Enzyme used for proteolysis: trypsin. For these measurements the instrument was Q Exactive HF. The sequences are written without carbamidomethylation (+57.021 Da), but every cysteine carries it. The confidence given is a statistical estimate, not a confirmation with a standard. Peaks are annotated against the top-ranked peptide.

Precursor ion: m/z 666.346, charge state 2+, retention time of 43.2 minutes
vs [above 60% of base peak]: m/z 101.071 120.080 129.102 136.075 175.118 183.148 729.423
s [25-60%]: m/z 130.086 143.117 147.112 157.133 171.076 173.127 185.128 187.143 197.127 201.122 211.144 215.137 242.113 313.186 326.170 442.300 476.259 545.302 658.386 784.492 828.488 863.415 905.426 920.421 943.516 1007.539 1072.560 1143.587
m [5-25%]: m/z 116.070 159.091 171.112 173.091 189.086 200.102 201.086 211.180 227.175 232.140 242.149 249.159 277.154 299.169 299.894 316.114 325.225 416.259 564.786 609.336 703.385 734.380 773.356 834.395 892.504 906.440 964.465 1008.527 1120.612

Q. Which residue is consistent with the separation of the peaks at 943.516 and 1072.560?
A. The difference is 129.044, which corresponds to glutamate (E), residue mass 129.043.

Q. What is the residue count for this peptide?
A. Length: 13 residues.

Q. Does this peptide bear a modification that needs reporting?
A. Negative.

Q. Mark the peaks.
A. b(2)-H2O+ = 171.076, y(1)+ = 175.118, b(2)+ = 189.086, y(2)+ = 232.140, b(3)-H2O+ = 242.113, internal LAG = 242.149, internal AED = 316.114, y(4)+ = 416.259, y(5)+ = 545.302, y(6)+ = 658.386, y(7)+ = 729.423, y(8)+ = 828.488, y(9)+ = 943.516, y(10)+ = 1072.560, y(11)+ = 1143.587

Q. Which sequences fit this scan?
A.
#1 STAEDVAIELAGR (confidence 0.99)